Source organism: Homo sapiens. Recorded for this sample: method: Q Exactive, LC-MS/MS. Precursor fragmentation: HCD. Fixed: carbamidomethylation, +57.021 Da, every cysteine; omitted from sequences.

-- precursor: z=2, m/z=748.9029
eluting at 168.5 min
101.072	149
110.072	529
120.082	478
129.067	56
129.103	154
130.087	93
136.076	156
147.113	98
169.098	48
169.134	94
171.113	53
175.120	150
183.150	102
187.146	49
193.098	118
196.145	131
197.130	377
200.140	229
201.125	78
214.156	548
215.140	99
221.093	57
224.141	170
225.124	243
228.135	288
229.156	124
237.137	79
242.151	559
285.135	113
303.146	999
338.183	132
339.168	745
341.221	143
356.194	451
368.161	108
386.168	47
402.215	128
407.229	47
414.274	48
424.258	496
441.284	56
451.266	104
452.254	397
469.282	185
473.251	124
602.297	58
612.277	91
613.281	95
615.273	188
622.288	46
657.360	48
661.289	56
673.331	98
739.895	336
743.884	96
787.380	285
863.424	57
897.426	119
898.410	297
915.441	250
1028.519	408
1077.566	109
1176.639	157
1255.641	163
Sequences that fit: {"QLNIIQNAEAVHF": "99%"}
Mods: none | Formula: C67H105N19O20 | Protein's organism: Homo sapiens | Observed mass: 1495.791 Da | Order not fixed by the main ion series: Q1-L2, H12-F13
Identified fragments:
101.072	149 a1
110.072	529 H immonium
120.082	478 F immonium
129.067	56 ?
129.103	154 ?
130.087	93 ?
136.076	156 ?
147.113	98 ?
169.098	48 ?
169.134	94 ?
171.113	53 int(AV)
175.120	150 ?
183.150	102 ?
187.146	49 ?
193.098	118 ?
196.145	131 ?
197.130	377 ?
200.140	229 int(LN-CO)
201.125	78 ?
214.156	548 a2
215.140	99 ?
221.093	57 ?
224.141	170 b2-H2O
225.124	243 b2-NH3
228.135	288 int(LN)
229.156	124 ?
237.137	79 int(VH)
242.151	559 b2
285.135	113 y2-H2O
303.146	999 y2
338.183	132 b3-H2O
339.168	745 b3-NH3
341.221	143 int(LNI)
356.194	451 b3
368.161	108 ?
386.168	47 int(NAEA)
402.215	128 y3
407.229	47 ?
414.274	48 ?
424.258	496 ?
441.284	56 a4
451.266	104 b4-H2O
452.254	397 b4-NH3
469.282	185 b4
473.251	124 y4
602.297	58 y5
612.277	91 ?
613.281	95 ?
615.273	188 ?
622.288	46 ?
657.360	48 b12-H2O^2
661.289	56 ?
673.331	98 y6
739.895	336 p-H2O^2
743.884	96 ?
787.380	285 y7
863.424	57 ?
897.426	119 y8-H2O
898.410	297 y8-NH3
915.441	250 y8
1028.519	408 y9
1077.566	109 b10-H2O
1176.639	157 b11-H2O
1255.641	163 y11